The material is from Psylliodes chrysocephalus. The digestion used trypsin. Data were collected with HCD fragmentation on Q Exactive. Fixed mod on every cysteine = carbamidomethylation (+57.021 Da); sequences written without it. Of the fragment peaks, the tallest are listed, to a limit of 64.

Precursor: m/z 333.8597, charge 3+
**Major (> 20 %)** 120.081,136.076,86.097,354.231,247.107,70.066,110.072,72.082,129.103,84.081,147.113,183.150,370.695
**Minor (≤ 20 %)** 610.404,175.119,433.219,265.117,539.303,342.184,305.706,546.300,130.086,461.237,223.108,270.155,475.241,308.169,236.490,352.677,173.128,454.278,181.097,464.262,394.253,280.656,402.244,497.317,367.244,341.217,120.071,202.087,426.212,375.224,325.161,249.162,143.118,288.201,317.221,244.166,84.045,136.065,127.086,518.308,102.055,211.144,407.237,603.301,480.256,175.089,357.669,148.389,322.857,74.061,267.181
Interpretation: EYPLRPPK - 99%
Modified residues: none | Calculated monoisotopic mass: 998.5549 Da | Intensity explained: 51% | Backbone bonds with an ion: 6 of 7 | Organism: Psylliodes chrysocephalus | Measured neutral mass: 998.557 Da
Peaks accounted for:
147.113: y1
74.061: y1²⁺
244.166: y2
341.217: y3
497.317: y4
249.162: y4²⁺
610.404: y5
305.706: y5²⁺
354.231: y6²⁺
236.490: y6³⁺
129.103: y1-H2O
130.086: y1-NH3
102.055: a1
265.117: a2
183.150: internal PL-CO
211.144: internal PL
367.244: internal PLR
70.066: Imm-P
84.045: Imm-E-H2O
84.081: Imm-K-NH3
86.097: Imm-L/I
136.076: Imm-Y